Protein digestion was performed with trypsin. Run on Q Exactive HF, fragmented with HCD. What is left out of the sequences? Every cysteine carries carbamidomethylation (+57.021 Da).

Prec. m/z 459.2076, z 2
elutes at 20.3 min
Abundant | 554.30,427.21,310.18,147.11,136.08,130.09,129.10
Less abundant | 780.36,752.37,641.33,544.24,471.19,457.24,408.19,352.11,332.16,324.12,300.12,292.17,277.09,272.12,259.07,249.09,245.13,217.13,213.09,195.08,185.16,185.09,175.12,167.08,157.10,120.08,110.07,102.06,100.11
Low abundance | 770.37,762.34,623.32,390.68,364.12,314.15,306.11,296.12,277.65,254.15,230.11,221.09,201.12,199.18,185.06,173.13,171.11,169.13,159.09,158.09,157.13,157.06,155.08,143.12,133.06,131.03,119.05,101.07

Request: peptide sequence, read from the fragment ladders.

The precursor at m/z 459.2076 with charge 2+ has a neutral mass of 916.401 Da.

Reading the y ions from the C-terminus, with water plus a proton (19.018) as the start:
y1 147.11: +128.09 = K
y2 310.18: +163.07 = Y
y3 457.24: +147.06 = F
y4 554.30: +97.06 = P
y5 641.33: +87.03 = S
y6 770.37: +129.04 = E
From the last y ion to the whole peptide (MH+): 147.04 = M(+15.99)

b ions, from the N-terminus, starting at a proton (1.007):
b2 277.09: +276.08 = a mass that would fit E + M(+15.99)
b3 364.12: +87.03 = S

Answer: the peptide is M[Oxidation]ESPFYK, with calculated mass 916.400 Da.

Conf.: 0.99
Peak identities: {"immonium Y": 136.08, "y1": 147.11, "y2": 310.18, "y1-H2O": 129.10, "y1-NH3": 130.09, "prec-CH4SO++": 427.21, "y4": 554.30, "immonium F": 120.08, "int. SP": 185.09, "y5": 641.33, "b2": 277.09, "a2": 249.09, "int. PF": 245.13, "b3-CH4SO": 300.12, "y6-H2O": 752.37, "b2-CH4SO": 213.09, "int. PF-CO": 217.13, "y3": 457.24, "immonium E": 102.06, "int. SPF": 332.16, "b2-H2O": 259.07, "b5-CH4SO": 544.24, "int. PFY": 408.19, "int. SP-CO": 157.10, "int. SP-H2O": 167.08, "y2-H2O": 292.17, "y6": 770.37, "b3": 364.12, "int. SPF-H2O": 314.15, "y4++": 277.65, "y5-H2O": 623.32}